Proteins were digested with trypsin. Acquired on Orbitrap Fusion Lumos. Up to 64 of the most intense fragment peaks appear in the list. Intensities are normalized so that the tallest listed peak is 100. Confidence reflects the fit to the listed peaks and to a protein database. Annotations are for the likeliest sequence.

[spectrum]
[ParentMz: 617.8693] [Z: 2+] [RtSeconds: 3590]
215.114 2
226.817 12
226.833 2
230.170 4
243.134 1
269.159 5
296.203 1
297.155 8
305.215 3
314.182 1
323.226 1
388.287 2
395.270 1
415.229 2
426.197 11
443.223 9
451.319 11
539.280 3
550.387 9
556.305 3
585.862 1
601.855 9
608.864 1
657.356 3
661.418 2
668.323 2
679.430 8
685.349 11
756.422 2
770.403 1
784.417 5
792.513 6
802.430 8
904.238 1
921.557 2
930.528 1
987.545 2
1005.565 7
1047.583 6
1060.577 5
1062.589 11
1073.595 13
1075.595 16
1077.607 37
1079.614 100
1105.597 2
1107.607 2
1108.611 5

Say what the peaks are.
  426.197 b5-NH3
  451.319 y1
  685.349 b7
  550.387 y2
  443.223 b5
  679.430 y3
  792.513 y4
  784.417 b8
  539.280 b6-NH3
  305.215 tag ion
  657.356 a7
  556.305 b6
  756.422 a8
  415.229 a5
  661.418 y3-H2O
  668.323 b7-NH3
  608.864 prec-H2O^2

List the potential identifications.
AIGSNLEVK(+304.21), probability 0.98